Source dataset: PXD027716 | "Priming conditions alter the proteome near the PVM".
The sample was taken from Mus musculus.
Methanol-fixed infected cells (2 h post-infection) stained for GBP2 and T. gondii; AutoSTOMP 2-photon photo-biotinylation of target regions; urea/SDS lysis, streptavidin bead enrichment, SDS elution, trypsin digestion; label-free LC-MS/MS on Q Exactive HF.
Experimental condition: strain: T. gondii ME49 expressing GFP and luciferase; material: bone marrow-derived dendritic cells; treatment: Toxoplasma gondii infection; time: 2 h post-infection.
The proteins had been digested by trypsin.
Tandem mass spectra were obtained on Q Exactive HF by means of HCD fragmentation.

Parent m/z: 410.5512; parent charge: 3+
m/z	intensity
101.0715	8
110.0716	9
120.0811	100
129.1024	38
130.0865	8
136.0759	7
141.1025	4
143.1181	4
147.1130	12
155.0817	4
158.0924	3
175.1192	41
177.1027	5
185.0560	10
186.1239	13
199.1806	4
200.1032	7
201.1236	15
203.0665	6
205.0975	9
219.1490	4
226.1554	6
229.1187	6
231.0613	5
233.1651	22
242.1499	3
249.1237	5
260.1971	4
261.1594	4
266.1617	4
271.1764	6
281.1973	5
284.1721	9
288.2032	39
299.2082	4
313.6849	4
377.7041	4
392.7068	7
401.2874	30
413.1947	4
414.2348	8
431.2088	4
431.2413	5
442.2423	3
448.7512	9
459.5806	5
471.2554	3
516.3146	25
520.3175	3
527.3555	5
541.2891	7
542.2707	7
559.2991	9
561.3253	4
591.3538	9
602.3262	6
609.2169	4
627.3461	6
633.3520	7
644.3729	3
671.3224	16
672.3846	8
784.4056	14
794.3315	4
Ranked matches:
- FGAAVLGNHTSR	fairly confident, 90%
Modified residues: none | Formula: C53H84N18O16 | Theoretical neutral mass: 1228.6313 Da | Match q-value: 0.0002 | Protein: FK506-binding protein 15 (Fkbp15, Q6P9Q6) | Protein positions: 95-106 | Neutral mass: 1228.632 Da
Marked peaks: 110.0716 [Imm-H], 120.0811 [Imm-F], 158.0924 [y1-17], 175.1192 [y1], 177.1027 [a2], 200.1032 [internal GAA], 205.0975 [b2], 242.1499 [internal AAV], 392.7068 [y7^2], 442.2423 [y8^2], 671.3224 [y6], 784.4056 [y7]
Further peaks fit a co-eluting peptide: GKLDGNQDLIR [z=3] - 186.1239 [b2], 288.2032 [y2], 299.2082 [b3], 401.2874 [y3], 414.2348 [b4], 471.2554 [b5], 516.3146 [y4], 644.3729 [y5]